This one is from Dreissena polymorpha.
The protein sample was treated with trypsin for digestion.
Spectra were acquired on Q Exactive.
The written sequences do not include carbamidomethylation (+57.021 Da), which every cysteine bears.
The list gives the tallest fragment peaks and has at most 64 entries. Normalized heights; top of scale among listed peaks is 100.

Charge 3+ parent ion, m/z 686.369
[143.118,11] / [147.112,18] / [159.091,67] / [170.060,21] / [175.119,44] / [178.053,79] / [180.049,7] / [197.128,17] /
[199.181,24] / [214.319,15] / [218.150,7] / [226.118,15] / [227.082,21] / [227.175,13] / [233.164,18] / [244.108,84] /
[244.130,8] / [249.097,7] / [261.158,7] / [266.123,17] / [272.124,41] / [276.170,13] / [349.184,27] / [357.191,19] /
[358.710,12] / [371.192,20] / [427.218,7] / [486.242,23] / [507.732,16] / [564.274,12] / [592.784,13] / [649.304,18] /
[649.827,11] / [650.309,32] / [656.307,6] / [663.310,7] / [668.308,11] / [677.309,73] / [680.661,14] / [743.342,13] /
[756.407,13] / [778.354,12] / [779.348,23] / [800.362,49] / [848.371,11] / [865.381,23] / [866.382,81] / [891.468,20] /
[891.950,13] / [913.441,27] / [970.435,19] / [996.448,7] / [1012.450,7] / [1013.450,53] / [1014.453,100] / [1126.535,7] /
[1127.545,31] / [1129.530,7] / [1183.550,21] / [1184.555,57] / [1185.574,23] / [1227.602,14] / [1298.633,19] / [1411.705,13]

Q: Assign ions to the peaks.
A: 147.112 is y1, 218.150 is y2, 349.184 is y3, 656.307 is y6, 743.342 is y7, 800.362 is y8, 913.441 is y9, 1227.602 is y12, 1298.633 is y13, 649.827 is y13++, 1411.705 is y14, 891.468 is y18++, 276.170 is b2

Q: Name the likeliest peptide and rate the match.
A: FKDGVVLAADKLGSYGSMAK
Probability correct: 0.90
Likely also present: WGLFSEYHSSR [z=2] - 175.119 is y1, 244.108 is b2, 357.191 is b3, 486.242 is y4, 649.304 is y5, 865.381 is y7, 1012.450 is y8